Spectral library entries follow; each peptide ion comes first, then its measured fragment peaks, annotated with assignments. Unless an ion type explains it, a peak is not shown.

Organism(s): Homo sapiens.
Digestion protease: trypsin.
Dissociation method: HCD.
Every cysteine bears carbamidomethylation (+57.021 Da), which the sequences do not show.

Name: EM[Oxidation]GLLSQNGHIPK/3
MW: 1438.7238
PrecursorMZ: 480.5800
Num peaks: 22
110.072 8 immonium H
129.103 26 y1-H2O
130.087 9 y1-NH3
147.113 17 y1
213.088 12 b2-CH4SO
226.156 27 y2-H2O
244.166 94 y2
259.076 42 b2-H2O
308.173 12 internal-GHI
309.132 17 internal-NGH
316.097 100 b3-H2O
357.251 10 y3
388.710 7 y7-NH3++
422.216 20 internal-NGHI
429.181 11 b4-H2O
440.737 9 y8++
533.248 8 b10-H2O++
551.338 11 y5
665.376 26 y6
776.407 9 y7-NH3
793.435 7 y7
880.467 19 y8
Certainty: 90%